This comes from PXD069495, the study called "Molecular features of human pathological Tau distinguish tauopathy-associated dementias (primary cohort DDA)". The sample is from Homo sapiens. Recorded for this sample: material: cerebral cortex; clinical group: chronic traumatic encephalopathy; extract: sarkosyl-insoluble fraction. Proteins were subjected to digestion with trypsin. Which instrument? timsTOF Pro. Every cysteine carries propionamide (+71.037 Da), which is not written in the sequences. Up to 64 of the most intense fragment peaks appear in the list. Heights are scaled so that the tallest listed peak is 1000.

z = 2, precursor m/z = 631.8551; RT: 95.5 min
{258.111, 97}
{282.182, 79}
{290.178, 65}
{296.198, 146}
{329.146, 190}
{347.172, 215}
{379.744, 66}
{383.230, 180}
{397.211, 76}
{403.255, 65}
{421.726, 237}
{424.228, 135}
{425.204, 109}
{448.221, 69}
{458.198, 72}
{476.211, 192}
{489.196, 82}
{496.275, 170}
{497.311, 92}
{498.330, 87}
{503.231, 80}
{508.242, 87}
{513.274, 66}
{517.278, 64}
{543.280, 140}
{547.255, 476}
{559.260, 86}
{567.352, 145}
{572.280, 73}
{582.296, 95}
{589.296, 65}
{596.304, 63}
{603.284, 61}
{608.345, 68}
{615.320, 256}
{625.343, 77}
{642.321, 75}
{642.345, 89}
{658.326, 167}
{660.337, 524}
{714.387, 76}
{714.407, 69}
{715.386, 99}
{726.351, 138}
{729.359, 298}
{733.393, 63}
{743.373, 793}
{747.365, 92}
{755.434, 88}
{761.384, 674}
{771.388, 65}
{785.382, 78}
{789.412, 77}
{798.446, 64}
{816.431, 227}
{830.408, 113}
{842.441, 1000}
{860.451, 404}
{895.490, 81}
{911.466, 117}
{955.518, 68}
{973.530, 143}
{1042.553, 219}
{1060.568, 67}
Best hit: FAQEALTVLSLA
Confidence in the match: high
Modified residues: none
Chemical formula: C58H95N13O18
Monoisotopic mass: 1261.6918 Da
Mass error: +3.0 ppm
Intensity explained: 53%
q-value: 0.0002
Neutral mass: 1261.696 Da
Residues whose order the peaks leave open: F1-Q3, L11-A12
Interpreted peaks:
258.111 int. QE
329.146 int. AQE
347.172 b3
403.255 y4
448.221 a4
458.198 b4-H2O
476.211 b4
547.255 b5
642.321 b6-H2O
660.337 b6
733.393 a7
743.373 b7-H2O
761.384 b7
842.441 b8-H2O
860.451 b8
955.518 b9-H2O
973.530 b9
1042.553 b10-H2O
1060.568 b10